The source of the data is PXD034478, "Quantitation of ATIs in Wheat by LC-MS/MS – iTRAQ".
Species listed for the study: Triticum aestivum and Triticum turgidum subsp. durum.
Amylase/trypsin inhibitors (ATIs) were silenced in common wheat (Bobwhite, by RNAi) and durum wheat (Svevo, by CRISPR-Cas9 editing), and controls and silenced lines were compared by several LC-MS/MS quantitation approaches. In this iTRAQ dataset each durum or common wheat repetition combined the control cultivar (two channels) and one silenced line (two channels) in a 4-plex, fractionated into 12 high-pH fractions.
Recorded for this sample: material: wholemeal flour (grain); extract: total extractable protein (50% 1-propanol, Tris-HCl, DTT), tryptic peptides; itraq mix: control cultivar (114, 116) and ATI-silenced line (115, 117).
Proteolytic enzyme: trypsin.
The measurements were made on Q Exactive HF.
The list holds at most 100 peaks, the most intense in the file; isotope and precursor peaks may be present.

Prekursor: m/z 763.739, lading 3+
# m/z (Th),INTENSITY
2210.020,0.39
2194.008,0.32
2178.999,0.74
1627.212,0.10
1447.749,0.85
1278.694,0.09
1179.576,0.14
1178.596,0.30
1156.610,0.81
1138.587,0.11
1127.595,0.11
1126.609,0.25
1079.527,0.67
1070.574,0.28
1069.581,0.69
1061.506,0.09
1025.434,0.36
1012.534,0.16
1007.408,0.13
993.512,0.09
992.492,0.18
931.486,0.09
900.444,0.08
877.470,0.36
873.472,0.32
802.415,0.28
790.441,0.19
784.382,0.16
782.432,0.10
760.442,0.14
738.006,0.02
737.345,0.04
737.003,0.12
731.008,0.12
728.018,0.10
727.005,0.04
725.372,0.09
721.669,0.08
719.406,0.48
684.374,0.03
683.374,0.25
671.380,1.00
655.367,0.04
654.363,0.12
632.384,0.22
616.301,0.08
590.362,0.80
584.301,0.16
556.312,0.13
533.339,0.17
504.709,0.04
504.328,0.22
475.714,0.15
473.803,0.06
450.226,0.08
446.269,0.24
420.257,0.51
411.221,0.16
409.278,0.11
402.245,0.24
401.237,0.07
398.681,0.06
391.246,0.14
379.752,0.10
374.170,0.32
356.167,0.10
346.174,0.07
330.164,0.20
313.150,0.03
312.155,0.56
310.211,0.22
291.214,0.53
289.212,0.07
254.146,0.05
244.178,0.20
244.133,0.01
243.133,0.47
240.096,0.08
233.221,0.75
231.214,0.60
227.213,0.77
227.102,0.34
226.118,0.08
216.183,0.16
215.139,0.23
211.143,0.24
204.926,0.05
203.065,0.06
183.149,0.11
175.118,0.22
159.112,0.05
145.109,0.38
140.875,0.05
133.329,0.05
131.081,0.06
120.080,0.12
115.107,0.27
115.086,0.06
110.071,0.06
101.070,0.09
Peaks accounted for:
mz,ion
291.21,y1
420.26,y2
533.34,y3
590.36,y4
719.41,y5
790.44,y6
877.47,y7
992.49,y8
1079.53,y9
1178.60,y10
243.13,b2
330.16,b3
1012.53,b9
402.25,y2-18
1061.51,y9-18
312.16,b3-18
411.22,b4-18
784.38,b7-18
215.14,a2
310.21,int. PLV
374.17,int. PEF
409.28,int. PLVV
584.30,int. PEFPL
683.37,int. PEFPLV
120.08,F immonium
145.11,whole tag
115.11,reporter ion
684.37,int. PEFPLV+i
Top hit: IESVPEFPLVVSDSAEGIEK[iTRAQ4plex], probability 0.99
Elemental formula: C100[13C]3H165N22[15N]O35
Calculated monoisotopic mass: 2288.1909 Da
Intensity explained: 37%
Bonds covered: 13 of 19
Order not fixed by the main ion series: I1-E2, V4-L9